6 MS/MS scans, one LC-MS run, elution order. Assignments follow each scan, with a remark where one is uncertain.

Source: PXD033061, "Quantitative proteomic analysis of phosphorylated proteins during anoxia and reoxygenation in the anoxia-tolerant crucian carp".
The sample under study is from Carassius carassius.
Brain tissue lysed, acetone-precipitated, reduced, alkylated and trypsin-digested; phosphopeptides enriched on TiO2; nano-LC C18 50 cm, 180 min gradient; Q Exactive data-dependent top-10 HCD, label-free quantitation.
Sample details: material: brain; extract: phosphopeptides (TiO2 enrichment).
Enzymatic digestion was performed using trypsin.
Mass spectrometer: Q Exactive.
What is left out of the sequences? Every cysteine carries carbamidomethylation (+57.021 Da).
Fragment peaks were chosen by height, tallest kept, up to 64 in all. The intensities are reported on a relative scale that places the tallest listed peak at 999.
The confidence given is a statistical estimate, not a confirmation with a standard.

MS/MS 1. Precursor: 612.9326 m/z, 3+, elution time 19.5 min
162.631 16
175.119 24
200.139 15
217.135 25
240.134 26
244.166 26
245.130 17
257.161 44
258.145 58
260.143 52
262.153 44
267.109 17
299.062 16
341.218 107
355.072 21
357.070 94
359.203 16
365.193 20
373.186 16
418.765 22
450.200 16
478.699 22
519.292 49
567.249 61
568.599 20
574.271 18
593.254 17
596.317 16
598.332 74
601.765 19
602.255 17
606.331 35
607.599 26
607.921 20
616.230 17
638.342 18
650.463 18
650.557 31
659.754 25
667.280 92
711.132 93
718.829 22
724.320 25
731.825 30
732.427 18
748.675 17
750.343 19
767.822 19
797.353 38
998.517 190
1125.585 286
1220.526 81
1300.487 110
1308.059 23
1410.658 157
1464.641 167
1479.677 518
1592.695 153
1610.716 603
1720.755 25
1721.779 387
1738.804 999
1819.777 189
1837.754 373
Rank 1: KMSSERES[+79.9663]SESPFQK
Estimated probability: 0.30
Next best: KMS[+79.9663]SERESSESPFQK, probability 0.25; KMSSERESS[+79.9663]ESPFQK, probability 0.25; KMSS[+79.9663]ERESSESPFQK, probability 0.10
The fragments leave the site open.
Annotation, assuming the first: {"y2-H2O": 257.161, "y2-NH3": 258.145, "b2": 260.143, "internal-SER": 373.186, "y4": 519.292, "b10-H3PO4^2": 567.249, "y5": 606.331, "b11^2": 659.754, "b11-H3PO4": 1220.526, "b11-H2O": 1300.487, "b13-H3PO4": 1464.641, "y13-H3PO4": 1479.677, "b14-H3PO4": 1592.695, "y14-H3PO4": 1610.716}

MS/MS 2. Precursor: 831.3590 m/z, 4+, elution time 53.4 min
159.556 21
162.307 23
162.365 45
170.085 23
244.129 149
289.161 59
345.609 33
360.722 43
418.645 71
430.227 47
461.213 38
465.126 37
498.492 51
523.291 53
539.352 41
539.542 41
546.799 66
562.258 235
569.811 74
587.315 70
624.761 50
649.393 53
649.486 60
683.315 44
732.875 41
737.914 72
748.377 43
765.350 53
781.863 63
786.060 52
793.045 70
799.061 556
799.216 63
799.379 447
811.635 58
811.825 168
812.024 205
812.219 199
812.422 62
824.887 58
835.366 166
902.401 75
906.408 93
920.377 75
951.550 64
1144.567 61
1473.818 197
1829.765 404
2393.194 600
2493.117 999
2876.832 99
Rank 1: AAEAHVDAHYYEQSQEPTGTCAACITGDNR
Estimated probability: 0.90
Next best: n/a
Mods: only the fixed ones; Share of listed intensity explained: 20%; Order taken from the database: A1-A8, Y10-E16, P17-A22, C24-I25, G27-D28, N29-R30
Annotation: {"a3": 244.129, "y2": 289.161, "y4": 461.213, "y5": 562.258, "b8": 765.350, "y7": 835.366, "b9": 902.401, "y8": 906.408, "b16": 1829.765}

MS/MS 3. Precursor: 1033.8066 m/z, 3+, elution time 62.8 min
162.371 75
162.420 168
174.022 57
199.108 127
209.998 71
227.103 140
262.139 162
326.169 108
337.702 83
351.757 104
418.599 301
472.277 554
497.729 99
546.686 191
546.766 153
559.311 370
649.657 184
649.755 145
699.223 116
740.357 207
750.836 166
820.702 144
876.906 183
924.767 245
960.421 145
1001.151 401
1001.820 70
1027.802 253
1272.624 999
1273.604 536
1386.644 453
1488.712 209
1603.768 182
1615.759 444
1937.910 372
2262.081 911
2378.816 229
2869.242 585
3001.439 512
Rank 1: KTPEGSAS[+79.9663]PVQGQHGATNPELENMSPLDK
Estimated probability: 0.60
Next best: KTPEGS[+79.9663]ASPVQGQHGATNPELENMSPLDK, probability 0.20; KT[+79.9663]PEGSASPVQGQHGATNPELENMSPLDK, probability 0.10
The fragments leave the site open.
Annotation, assuming the first: {"internal-TP": 199.108, "internal-PE": 227.103, "y2": 262.139, "internal-PLD": 326.169, "y4": 472.277, "y5": 559.311, "b8-H3PO4": 740.357, "y16^2": 876.906, "precursor-H3PO4^3": 1001.151, "precursor-H2O^3": 1027.802, "y11": 1272.624, "y25-H3PO4^2": 1273.604, "y12": 1386.644, "y15": 1615.759, "y18": 1937.910, "y21": 2262.081}

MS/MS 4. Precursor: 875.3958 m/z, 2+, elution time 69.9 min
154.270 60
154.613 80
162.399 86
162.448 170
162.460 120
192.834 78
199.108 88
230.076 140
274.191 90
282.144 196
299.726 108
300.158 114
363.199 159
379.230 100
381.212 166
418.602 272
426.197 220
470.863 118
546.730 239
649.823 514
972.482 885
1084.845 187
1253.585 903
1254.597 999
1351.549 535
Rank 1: TPTVPDS[+79.9663]PGGYTGPPAR
Estimated probability: 0.90
Next best: n/a
Mods: phosphorylation on S7; Share of listed intensity explained: 59%; Order taken from the database: T1-P2, P5-S7, P8-R17
Annotation: {"b2": 199.108, "b3-H2O": 282.144, "b3": 300.158, "b4-H2O": 381.212, "y10": 972.482, "y13-H3PO4": 1253.585, "y13-H3PO4 M+1": 1254.597, "y13": 1351.549}

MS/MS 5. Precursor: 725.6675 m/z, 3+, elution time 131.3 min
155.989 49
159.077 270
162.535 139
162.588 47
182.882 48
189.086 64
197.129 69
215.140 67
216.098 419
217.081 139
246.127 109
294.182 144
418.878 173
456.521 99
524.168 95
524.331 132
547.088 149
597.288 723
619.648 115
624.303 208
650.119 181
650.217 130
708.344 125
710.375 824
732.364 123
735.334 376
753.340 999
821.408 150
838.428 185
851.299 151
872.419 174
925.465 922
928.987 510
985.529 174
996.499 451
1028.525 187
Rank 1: SAAS[+79.9663]PDLELSQASQLSSEFK
Estimated probability: 0.85
Next best: n/a
Mods: phosphorylation on S4; Share of listed intensity explained: 62%; Order taken from the database: S1-A2, A3-Q11, S16-E18, F19-K20
Annotation: {"b2": 159.077, "internal-SE-CO": 189.086, "internal-SQ": 216.098, "internal-SE": 217.081, "y2": 294.182, "y5": 597.288, "b7-H3PO4": 624.303, "y6": 710.375, "b8-H3PO4": 753.340, "y7-NH3": 821.408, "y7": 838.428, "y8": 925.465, "y9": 996.499}

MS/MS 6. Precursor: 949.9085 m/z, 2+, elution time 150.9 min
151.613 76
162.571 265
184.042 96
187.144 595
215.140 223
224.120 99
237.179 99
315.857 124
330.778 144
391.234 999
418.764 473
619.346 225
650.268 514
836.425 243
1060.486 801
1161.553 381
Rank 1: TLYDFTGS[+79.9663]DAEDLPFK
Estimated probability: 0.90
Next best: n/a
Mods: phosphorylation on S8; Share of listed intensity explained: 60%; Order taken from the database: T1-L2, Y3-E11, D12-L13, P14-K16
Annotation: {"a2": 187.144, "b2": 215.140, "y3": 391.234, "y5": 619.346, "y10-H3PO4": 1060.486, "y11-H3PO4": 1161.553}